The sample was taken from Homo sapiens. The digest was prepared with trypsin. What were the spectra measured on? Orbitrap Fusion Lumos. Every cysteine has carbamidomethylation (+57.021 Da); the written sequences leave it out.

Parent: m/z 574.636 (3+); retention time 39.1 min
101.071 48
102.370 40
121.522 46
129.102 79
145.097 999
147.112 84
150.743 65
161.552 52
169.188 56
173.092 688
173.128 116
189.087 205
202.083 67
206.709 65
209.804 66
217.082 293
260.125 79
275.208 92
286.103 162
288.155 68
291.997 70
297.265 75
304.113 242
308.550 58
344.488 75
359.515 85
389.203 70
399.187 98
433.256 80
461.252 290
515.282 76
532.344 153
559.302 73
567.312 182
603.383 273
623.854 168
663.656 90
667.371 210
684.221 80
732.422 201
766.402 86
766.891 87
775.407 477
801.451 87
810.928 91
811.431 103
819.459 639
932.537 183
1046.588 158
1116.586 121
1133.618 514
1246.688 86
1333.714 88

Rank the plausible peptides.
TASESISNLSEAGSIKK (99%)

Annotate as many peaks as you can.
ion	m/z
y1	147.112
y2	275.208
y5	532.344
y6	603.383
y7	732.422
y8	819.459
y9	932.537
y10	1046.588
y11	1133.618
y11 2+	567.312
y12	1246.688
y12 2+	623.854
y13 2+	667.371
y15 2+	775.407
y16 2+	810.928
b2	173.092
b3	260.125
y1-H2O	129.102
y8-H2O	801.451
y10-NH3 2+	515.282
y11-NH3	1116.586
y15-H2O 2+	766.402
y15-NH3 2+	766.891
a2	145.097
int. SE-CO	189.087
int. SN	202.083
int. SE	217.082
int. SES-H2O	286.103
int. SIS	288.155
int. SES	304.113
y16 2+ iso1	811.431